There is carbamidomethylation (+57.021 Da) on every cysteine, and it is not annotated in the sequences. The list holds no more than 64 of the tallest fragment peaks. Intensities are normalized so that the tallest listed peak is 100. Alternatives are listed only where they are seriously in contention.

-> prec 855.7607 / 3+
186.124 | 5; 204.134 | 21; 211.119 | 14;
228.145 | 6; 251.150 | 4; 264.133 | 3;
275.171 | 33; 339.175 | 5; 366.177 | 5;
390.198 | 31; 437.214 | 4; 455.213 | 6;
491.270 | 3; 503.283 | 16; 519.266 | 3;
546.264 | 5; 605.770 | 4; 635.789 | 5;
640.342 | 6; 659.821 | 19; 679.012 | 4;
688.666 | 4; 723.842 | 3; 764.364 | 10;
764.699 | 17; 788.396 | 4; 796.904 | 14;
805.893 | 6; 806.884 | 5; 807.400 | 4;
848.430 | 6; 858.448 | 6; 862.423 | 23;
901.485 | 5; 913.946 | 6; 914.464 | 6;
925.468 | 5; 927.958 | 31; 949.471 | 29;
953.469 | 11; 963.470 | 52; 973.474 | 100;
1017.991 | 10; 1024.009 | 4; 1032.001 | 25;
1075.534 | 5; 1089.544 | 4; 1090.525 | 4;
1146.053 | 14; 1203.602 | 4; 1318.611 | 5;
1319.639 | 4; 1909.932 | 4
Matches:
1) ARQYPIEDYRNFGIMAHIDAGK 99%
Modified residues: none
Elemental formula: C114H173N33O33S
Share of listed intensity explained: 66%
Cleavages seen: 11 of 21
Order not fixed by the main ion series: A1-R2, Q3-Y4, P5-E7, Y9-G13, I14-M15, G21-K22
Ions assigned:
204.134,y2+
275.171,y3+
390.198,y4+
503.283,y5+
640.342,y6+
796.904,y14++
1024.009,y18++
228.145,b2+
519.266,b4+
858.448,b7+
973.474,b8+
805.893,b13++
927.958,b15++
963.470,b16++
1032.001,b17++
1146.053,b19++
186.124,y2-H2O+
788.396,y14-NH3++
211.119,b2-NH3+
339.175,b3-NH3+
491.270,a4+
251.150,internal-HI
366.177,internal-HID
437.214,internal-AHID
455.213,internal-PIED

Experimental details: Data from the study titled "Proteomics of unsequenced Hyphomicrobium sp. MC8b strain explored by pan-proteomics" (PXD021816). The sample under study is from Hyphomicrobium sp. MC8b. Sample conditions: strain: MC8b; material: cells; medium: mineral minimal medium; time: exponential phase; genome: PRJEB40967. The proteins had been digested by trypsin. Source instrument: Q Exactive HF.